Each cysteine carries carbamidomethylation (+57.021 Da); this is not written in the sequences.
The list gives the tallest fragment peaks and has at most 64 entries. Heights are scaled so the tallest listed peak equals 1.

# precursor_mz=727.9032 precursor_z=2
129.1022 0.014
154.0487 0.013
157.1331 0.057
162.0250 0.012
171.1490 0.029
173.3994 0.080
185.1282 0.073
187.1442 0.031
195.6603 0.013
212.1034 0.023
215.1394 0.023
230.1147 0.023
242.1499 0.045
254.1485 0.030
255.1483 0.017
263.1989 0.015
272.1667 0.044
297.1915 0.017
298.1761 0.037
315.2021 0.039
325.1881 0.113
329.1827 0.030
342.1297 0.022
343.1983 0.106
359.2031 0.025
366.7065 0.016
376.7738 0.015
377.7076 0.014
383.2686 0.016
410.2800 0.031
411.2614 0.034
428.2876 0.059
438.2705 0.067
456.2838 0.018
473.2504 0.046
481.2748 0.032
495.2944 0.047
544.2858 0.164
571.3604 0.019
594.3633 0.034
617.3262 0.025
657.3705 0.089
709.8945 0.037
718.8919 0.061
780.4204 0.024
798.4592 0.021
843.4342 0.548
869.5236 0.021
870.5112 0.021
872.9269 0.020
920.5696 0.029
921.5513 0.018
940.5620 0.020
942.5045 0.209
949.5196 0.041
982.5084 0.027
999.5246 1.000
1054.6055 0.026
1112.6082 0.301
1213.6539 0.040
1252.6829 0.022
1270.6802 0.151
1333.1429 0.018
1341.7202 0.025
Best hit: LAGTLGVDALANSPR
Posterior probability: 99%
Chemical formula: C62H107N19O21; Theoretical neutral mass: 1453.7889 Da; Bond coverage: 11 of 14; Protein: Anion-transporting ATPase (FEAC_18510, A0A0D8FVU0); Residues: 55-69; Taxon: Ferrimicrobium acidiphilum
Marked peaks: 157.13 (a2) | 185.13 (b2) | 187.14 (internal TL-CO) | 212.10 (internal AGT-H2O) | 215.14 (internal TL) | 230.11 (internal AGT) | 242.15 (b3) | 255.15 (y2-NH3) | 315.20 (a4) | 325.19 (b4-H2O) | 329.18 (internal GTLG) | 343.20 (b4) | 359.20 (y3) | 428.29 (a5) | 438.27 (b5-H2O) | 456.28 (b5) | 473.25 (y4) | 495.29 (b6-H2O) | 544.29 (y5) | 594.36 (b7-H2O) | 657.37 (y6) | 718.89 (prec-H2O²⁺) | 780.42 (b9-H2O) | 843.43 (y8) | 942.50 (y9) | 982.51 (y10-NH3) | 999.52 (y10) | 1112.61 (y11) | 1213.65 (y12) | 1252.68 (y13-H2O) | 1270.68 (y13) | 1341.72 (y14)

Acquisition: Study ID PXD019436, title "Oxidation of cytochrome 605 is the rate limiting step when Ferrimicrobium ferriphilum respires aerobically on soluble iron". This sample is of Ferrimicrobium acidiphilum DSM 19497 origin. Sample details: run type: fraction series; strain: DSM 19497; material: cells; fraction: basic reverse phase fraction 11. Protein cleavage by trypsin. Acquisition: HCD on Orbitrap Fusion.